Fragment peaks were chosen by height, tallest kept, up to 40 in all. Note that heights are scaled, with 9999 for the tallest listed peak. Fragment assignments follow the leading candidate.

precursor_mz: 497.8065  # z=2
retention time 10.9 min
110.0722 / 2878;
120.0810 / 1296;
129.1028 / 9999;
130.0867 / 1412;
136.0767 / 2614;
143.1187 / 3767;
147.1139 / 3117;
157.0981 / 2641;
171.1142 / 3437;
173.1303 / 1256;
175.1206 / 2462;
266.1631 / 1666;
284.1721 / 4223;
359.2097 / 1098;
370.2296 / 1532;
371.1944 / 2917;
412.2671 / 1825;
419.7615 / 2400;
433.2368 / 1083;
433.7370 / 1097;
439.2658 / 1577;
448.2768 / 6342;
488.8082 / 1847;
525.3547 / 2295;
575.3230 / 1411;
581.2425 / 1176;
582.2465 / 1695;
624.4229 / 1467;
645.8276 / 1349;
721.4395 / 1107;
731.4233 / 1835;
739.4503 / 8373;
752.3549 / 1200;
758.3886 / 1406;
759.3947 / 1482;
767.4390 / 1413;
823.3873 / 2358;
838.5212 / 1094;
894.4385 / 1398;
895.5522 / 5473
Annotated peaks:
y1+ 147.1139
y2+ 284.1721
y3+ 412.2671
y4+ 525.3547
y5+ 624.4229
y6+ 739.4503
y6++ 370.2296
y7+ 838.5212
y7++ 419.7615
y8+ 895.5522
y8++ 448.2768
b2+ 157.0981
b4+ 371.1944
y1-NH3+ 130.0867
y2-H2O+ 266.1631
y6-H2O+ 721.4395
y8-H2O++ 439.2658
a2+ 129.1028
parent-H2O++ 488.8082
immonium H 110.0722
Proposed sequence: VGVDVIKHK
Estimated confidence: 0.99
PTMs: none
Molecular formula: C45H79N13O12
Calculated mass: 993.5971 Da
Explained intensity: 65%
From protein: Signal recognition particle receptor FtsY (ftsY, A0A1M6EKG7)
Protein positions: 155-163

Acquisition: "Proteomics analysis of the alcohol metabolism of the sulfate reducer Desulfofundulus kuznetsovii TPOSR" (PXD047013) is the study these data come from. The biological source of the sample is Desulfofundulus sp. TPOSR. Recorded for this sample: strain: TPOSR (DSM 110707); genome: GCF_011393055.1; material: cells; treatment: lactate (20 mM) as electron donor; time: mid-exponential phase. Proteolysis: trypsin. MS instrument: Orbitrap Exploris 480 | fragmentation: HCD.